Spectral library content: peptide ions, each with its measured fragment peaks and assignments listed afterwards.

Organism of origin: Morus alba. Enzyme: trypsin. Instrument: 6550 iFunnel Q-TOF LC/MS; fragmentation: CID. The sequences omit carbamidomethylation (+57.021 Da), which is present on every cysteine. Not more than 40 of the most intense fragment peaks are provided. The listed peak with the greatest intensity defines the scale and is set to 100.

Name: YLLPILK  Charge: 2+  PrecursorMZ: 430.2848
730.790,9
696.500,16 "y6"
593.823,13
591.249,16
584.431,19
583.416,84 "y5"
581.765,9
550.297,9
470.334,68 "y4"
464.262,15
455.681,14
420.503,10
415.479,24
413.075,19
412.730,23
390.235,14 "b3"
326.108,10
299.170,12
296.193,10
277.154,36 "b2"
250.158,11
249.159,100 "a2"
193.634,11
187.086,16
183.149,13
174.128,10
161.089,12
147.110,25 "y1"
141.110,10
140.063,11
137.075,9 "Y immonium+i"
136.074,62 "Y immonium"
130.082,16
116.068,13
101.069,12
86.095,49 "L/I immonium"
84.079,10
84.043,14
81.068,13
70.065,20 "P immonium"
Certainty: 0.95

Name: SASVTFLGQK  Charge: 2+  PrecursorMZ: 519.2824
879.493,56 "y8"
847.417,23
792.454,18 "y7"
694.384,16
693.391,100 "y6"
688.361,22 "b7-H2O"
644.656,16
600.231,13
592.345,17 "y5"
587.651,12
559.220,12
510.798,18
510.278,44 "precursor-H2O(2+)"
510.159,19
498.879,17
480.844,18
465.903,24
440.249,31 "y8(2+)"
435.331,11
431.239,23 "y8-H2O(2+)"
410.226,11
396.732,12 "y7(2+)"
347.190,12
333.202,13
332.191,37 "y3"
327.163,18 "b4-H2O"
285.159,12
244.131,12
223.059,13
201.117,12
201.088,32
187.105,12 "int. SV"
159.109,35
159.075,42 "b2"
147.113,18 "y1"
131.080,53 "a2"
129.100,11
120.082,18 "F immonium"
86.097,18 "L/I immonium"
55.052,21
Certainty: 0.90

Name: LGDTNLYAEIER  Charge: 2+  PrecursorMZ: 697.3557
1355.746,14
1008.501,27
1008.449,16
1007.500,18 "y8"
925.498,22
893.469,23 "y7"
863.024,36
780.384,100 "y6"
693.111,19
689.372,16
688.835,17 "precursor-NH3(2+)"
688.358,18 "precursor-H2O(2+)"
685.372,14
684.883,14
664.297,18
620.332,18
617.320,30 "y5"
614.305,19 "b6"
612.794,15
597.285,20 "b6-NH3"
546.279,34 "y4"
535.353,17
494.258,14
484.208,18 "b5-NH3"
464.833,23
449.154,14
448.157,22
425.203,18
417.245,14 "y3"
384.203,21
369.174,17 "b4-H2O"
290.072,32
261.117,16
245.175,21
244.094,14
183.115,19
175.117,27 "y1"
171.112,30 "b2"
86.096,27 "L/I immonium"
72.080,18
Certainty: 0.99

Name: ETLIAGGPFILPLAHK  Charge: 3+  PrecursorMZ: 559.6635
791.505,11 "y7"
740.391,13
723.949,8 "y14(2+)"
679.436,9
678.423,23 "y6"
667.910,26
667.402,16 "y13(2+)"
611.357,34
610.865,44 "y12(2+)"
575.343,42 "y11(2+)"
565.346,34 "y5"
553.976,15 "precursor-NH3(3+)"
518.318,30 "y9(2+)"
515.857,11
495.767,11
493.324,11
473.707,9
466.121,9
445.266,12
439.251,12 "b4-H2O"
402.219,12
358.207,13
342.163,9
326.168,10 "b3-H2O"
299.628,10
299.172,9 "int. IAGG"
284.168,13 "y2"
213.084,21 "b2-H2O"
199.177,18
198.119,8
185.123,11
168.063,8
147.110,8
140.069,11
120.080,19 "F immonium"
86.096,100 "L/I immonium"
84.082,8
72.080,19
70.065,20 "P immonium"
69.068,12
Certainty: 0.99